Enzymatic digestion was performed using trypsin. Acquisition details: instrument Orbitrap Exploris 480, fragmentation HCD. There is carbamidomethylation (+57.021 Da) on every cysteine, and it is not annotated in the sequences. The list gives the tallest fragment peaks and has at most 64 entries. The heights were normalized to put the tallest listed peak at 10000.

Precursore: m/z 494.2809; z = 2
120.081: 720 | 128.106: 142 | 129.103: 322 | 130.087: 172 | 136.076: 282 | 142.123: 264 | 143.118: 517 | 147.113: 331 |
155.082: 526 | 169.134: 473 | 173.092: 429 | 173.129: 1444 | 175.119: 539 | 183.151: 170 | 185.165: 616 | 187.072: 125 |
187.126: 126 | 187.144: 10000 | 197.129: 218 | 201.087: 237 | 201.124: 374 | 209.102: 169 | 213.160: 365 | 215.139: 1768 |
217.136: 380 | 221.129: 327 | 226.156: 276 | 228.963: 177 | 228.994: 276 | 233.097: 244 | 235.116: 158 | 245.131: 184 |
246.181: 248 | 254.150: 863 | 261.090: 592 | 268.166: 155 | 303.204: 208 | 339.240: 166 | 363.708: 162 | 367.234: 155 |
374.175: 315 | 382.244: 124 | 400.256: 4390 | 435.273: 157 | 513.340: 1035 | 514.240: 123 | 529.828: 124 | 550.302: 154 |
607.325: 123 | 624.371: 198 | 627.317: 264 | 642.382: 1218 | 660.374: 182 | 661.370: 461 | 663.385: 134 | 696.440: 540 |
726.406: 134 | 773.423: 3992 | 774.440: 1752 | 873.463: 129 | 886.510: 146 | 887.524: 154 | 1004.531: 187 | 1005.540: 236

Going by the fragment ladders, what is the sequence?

Since the precursor at m/z 494.2809 has charge 2+, its neutral mass is 986.547 Da.

y ladder from the C-terminus, baseline water + proton = 19.018:
y1 147.113: +128.095 = K
y2 246.181: +99.068 = V
y3 303.204: +57.023 = G
y4 400.256: +97.052 = P
y5 513.340: +113.084 = L/I
y6 642.382: +129.042 = E
y7 773.423: +131.041 = M
y8 886.510: +113.087 = L/I
MH+ exceeds the last y ion by 101.04, corresponding to T

Match = TLMEIPGVK, mass (calc.) = 986.547 Da. These steps cannot tell L from I.

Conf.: 0.99
Fragment assignments:
y(1)-H2O 129.103
y(1)-NH3 130.087
y(1) 147.113
internal-PG 155.082
a(2) 187.144
b(2)-H2O 197.129
b(2) 215.139
internal-LM-CO 217.136
internal-ME-CO 233.097
internal-LM 245.131
y(2) 246.181
internal-PGV 254.150
internal-ME 261.090
internal-IPG 268.166
y(3) 303.204
internal-IPGV 367.234
internal-LME 374.175
y(4)-H2O 382.244
y(4) 400.256
y(5) 513.340
y(6)-H2O 624.371
y(6) 642.382
y(7) 773.423
y(8) 886.510
Probable second peptide in the scan: SIAEGETAHAFGHLDFIR, charge 4, m/z 493.50; its peaks: y(1) 175.119, b(2) 201.124, y(3) 435.273, y(4) 550.302, y(5) 663.385, y(8) 1004.531